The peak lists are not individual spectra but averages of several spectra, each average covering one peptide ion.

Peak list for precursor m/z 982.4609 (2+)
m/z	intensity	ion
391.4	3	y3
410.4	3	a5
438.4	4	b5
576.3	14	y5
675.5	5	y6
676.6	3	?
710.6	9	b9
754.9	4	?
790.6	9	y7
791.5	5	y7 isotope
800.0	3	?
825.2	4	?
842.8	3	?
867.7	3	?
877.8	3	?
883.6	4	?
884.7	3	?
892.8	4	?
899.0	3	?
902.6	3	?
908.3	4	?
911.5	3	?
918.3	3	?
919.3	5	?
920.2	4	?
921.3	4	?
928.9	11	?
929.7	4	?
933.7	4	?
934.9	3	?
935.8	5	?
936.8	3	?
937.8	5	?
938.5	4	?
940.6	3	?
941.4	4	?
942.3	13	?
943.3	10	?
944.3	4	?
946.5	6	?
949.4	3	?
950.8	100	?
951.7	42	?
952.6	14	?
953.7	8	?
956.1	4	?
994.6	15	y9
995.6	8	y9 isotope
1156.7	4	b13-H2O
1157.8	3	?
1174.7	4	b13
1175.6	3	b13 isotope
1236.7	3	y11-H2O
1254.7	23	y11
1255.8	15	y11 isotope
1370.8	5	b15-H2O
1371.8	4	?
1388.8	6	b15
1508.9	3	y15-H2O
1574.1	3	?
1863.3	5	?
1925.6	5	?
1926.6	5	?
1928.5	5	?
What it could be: {"Q(-17.03)GLGVGGGTPYGFDVGQSER": "90%"}
PTMs: cyclisation to pyroglutamate on Q1; Elemental formula: C85H126N24O30; Share of listed intensity explained: 29%; Bonds covered: 7 of 19; Residues whose order the peaks leave open: Q1-V5, G6-T9, P10-Y11, G12-F13, G16-Q17, S18-R20

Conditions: Organism(s): Arabidopsis thaliana. Which fragmentation method? CID. Fragment tolerance: 0.5 m/z.